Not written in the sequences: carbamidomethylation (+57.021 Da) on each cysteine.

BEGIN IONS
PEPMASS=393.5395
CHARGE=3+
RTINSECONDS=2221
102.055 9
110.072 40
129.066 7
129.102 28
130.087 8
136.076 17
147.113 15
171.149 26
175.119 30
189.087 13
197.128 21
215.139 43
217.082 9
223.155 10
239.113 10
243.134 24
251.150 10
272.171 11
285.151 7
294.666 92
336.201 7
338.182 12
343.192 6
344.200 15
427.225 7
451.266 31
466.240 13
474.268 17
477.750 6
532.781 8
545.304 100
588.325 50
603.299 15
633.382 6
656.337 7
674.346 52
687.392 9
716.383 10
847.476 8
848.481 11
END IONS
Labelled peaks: 175.12 is y1 | 466.24 is y3 | 603.30 is y4 | 716.38 is y5 | 427.23 is y6++ | 285.15 is y6+++ | 477.75 is y7++ | 197.13 is a2 | 110.07 is imm. H | 136.08 is imm. Y
Putative peptide: E(-18.01)ITHIHYQR (0.50); or EIT(-18.01)HIHYQR (0.40)
Protein's organism: Mus musculus | Precursor neutral mass: 1177.597 Da

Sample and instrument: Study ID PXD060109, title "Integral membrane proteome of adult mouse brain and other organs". Sample from Mus musculus. Protease used: trypsin.